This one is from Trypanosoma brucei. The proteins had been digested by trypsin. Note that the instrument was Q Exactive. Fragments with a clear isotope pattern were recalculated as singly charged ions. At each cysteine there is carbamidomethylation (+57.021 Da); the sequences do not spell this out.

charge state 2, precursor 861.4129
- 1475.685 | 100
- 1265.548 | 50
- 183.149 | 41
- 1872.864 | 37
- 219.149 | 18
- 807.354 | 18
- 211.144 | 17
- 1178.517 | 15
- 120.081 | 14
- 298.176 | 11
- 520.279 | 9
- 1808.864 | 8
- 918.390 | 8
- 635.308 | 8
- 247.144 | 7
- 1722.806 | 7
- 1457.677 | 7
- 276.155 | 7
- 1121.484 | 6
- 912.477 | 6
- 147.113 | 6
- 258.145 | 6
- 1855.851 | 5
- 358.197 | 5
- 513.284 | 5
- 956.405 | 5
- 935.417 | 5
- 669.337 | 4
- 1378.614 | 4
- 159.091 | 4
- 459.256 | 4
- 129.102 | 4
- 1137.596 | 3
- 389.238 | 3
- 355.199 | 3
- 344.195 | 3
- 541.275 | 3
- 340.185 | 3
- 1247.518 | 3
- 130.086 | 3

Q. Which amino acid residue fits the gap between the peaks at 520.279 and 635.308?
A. The separation is 115.029, consistent with asparagine (N) with deamidation at residue mass 115.027.

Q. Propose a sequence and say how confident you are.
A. FVPISGWQGDN[Deamidated]MIEK (confidence 99%)

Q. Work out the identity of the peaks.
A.
| m/z | ion |
|---|---|
| 147.11 | y1 |
| 276.16 | y2 |
| 389.24 | y3 |
| 520.28 | y4 |
| 635.31 | y5 |
| 807.35 | y7 |
| 935.42 | y8 |
| 1121.48 | y9 |
| 1178.52 | y10 |
| 1265.55 | y11 |
| 1378.61 | y12 |
| 1475.69 | y13 |
| 247.14 | b2 |
| 344.20 | b3 |
| 129.10 | y1-18 |
| 130.09 | y1-17 |
| 258.15 | y2-18 |
| 918.39 | y8-17 |
| 1457.68 | y13-18 |
| 219.15 | a2 |
| 183.15 | internal PI-28 |
| 211.14 | internal PI |
| 298.18 | internal PIS |
| 355.20 | internal PISG |
| 541.28 | internal PISGW |
| 669.34 | internal PISGWQ |
| 120.08 | Imm-F |
| 159.09 | Imm-W |

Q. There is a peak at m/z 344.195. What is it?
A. The peak at m/z 344.195 is assigned to b3, which represents the first 3 residues (FVP), charge 1+.

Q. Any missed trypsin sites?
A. None.

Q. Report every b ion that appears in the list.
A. b2 and b3.